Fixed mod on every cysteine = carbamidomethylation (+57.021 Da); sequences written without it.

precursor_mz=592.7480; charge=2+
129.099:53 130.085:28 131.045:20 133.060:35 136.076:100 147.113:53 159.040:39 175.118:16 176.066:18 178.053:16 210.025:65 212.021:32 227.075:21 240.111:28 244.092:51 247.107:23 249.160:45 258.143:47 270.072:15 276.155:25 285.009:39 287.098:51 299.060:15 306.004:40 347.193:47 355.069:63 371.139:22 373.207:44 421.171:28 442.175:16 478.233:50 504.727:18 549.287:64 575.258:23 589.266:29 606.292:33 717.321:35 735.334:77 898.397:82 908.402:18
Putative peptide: [Carbamyl]-DQYEQMAEK
How sure: 90%
Other candidates: -
Share of listed intensity explained: 51%
Bonds covered: 8 of 8
Protein's organism: Homo sapiens
Peak assignments:
y1	147.113
y2	276.155
y3	347.193
y4	478.233
y5	606.292
y6	735.334
y7	898.397
b1	159.040
b2	287.098
y1-NH3	130.085
y2-H2O	258.143
y5-NH3	589.266
y6-H2O	717.321
y8-H2O++	504.727
b2-NH3	270.072
a1	131.045
internal QYE	421.171
Imm-Y	136.076

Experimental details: Species sampled: Homo sapiens. Proteins were proteolysed with trypsin. The experiment used Q Exactive as its mass spectrometer.